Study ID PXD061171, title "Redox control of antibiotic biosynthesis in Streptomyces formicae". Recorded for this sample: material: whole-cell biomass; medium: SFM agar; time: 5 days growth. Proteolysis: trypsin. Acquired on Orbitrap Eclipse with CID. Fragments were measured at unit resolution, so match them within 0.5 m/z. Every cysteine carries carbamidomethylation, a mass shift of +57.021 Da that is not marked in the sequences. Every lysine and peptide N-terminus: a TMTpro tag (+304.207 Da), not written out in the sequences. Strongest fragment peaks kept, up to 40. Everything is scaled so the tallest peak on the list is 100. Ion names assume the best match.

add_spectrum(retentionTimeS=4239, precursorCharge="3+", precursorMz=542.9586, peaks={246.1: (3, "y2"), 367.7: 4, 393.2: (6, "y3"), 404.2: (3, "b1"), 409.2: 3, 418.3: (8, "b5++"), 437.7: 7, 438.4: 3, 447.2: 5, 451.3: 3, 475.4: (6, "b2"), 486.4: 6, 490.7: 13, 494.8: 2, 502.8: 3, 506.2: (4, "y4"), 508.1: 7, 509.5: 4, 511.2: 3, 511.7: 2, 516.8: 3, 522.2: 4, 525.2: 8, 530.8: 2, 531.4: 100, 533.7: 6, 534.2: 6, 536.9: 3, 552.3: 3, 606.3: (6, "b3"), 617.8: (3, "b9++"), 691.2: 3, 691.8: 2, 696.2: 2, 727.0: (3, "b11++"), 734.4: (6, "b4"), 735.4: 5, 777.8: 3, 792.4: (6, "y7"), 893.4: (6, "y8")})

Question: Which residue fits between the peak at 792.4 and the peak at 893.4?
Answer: The spacing comes out at 101.0. That corresponds to threonine (T), residue mass 101.0.

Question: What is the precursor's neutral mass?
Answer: Neutral mass = 3 × (m/z − 1.00728) = 1625.854 Da.

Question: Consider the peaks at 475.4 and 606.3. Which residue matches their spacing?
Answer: Gap: 130.9 | Match: methionine (M) | Residue mass: 131.0

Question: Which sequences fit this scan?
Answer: VAMQTGNDLFAR
Match probability: 99%

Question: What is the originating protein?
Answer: DUF124 domain-containing protein (KY5_5317, A0A291QFW6), residues 28 to 39.

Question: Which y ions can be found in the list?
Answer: y2, y3, y4, y7 and y8.